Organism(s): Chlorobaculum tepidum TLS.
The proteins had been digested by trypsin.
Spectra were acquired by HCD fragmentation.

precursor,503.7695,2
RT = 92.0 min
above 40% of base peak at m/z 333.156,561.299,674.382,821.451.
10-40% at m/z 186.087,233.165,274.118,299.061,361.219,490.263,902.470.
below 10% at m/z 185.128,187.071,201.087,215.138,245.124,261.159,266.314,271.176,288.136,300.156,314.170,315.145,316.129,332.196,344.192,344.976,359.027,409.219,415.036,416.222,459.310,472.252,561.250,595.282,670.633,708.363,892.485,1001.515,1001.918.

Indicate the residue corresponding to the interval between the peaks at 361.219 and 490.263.
The spacing comes out at 129.044. That corresponds to glutamate (E), residue mass 129.043.

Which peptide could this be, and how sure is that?
NAFLAEVSR, almost certain, 99%

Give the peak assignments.
361.219 (y3), 490.263 (y4), 561.299 (y5), 674.382 (y6), 821.451 (y7), 892.485 (y8), 186.087 (b2), 333.156 (b3), 245.124 (y2-NH3), 344.192 (y3-NH3), 472.252 (y4-H2O), 315.145 (b3-H2O), 316.129 (b3-NH3), 185.128 (int(LA)), 201.087 (int(AE)), 233.165 (int(FL-CO)), 261.159 (int(FL)), 314.170 (int(LAE)), 332.196 (int(AFL))
Looks chimeric with: EGLLADYAR, 2+, precursor 504.26. Ions: 187.071 (b2), 300.156 (b3), 409.219 (y3), 595.282 (y5), 708.363 (y6)